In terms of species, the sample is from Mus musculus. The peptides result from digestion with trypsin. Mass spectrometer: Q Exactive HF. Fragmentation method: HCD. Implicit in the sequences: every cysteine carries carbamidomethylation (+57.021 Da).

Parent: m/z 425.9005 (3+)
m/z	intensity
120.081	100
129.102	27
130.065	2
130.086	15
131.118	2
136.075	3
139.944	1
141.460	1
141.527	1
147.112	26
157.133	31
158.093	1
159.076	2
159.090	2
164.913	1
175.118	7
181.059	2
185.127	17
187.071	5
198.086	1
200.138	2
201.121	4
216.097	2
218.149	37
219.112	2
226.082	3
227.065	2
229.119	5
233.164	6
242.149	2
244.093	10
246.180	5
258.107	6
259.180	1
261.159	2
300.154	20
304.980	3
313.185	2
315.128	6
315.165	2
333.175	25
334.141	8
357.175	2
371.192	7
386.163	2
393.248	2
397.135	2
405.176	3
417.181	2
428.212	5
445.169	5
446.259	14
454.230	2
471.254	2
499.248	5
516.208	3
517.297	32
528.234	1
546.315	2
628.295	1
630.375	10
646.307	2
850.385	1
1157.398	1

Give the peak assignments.
mz,ion
147.112,y1 +K
218.149,y2 +A
333.175,y3 +D
446.259,y4 +I
517.297,y5 +A
630.375,y6 +L
185.127,b2 +AL
313.185,b3 +Q
428.212,b4 +D
499.248,b5 +A
129.102,y1-H2O
130.086,y1-NH3
200.138,y2-H2O
201.121,y2-NH3
315.165,y3-H2O
157.133,a2
471.254,a5
159.076,int. DA-CO
187.071,int. DA
216.097,int. QD-CO
219.112,int. AF
229.119,int. ID
233.164,int. FL-CO
242.149,int. LQ
244.093,int. QD
261.159,int. FL
300.154,int. AID
315.128,int. QDA
334.141,int. DAF
357.175,int. LQD
371.192,int. AIDA
120.081,immonium F

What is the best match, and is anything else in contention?
- ALQDAFLAIDAK (confidence 99%)

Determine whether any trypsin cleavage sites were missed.
No, none.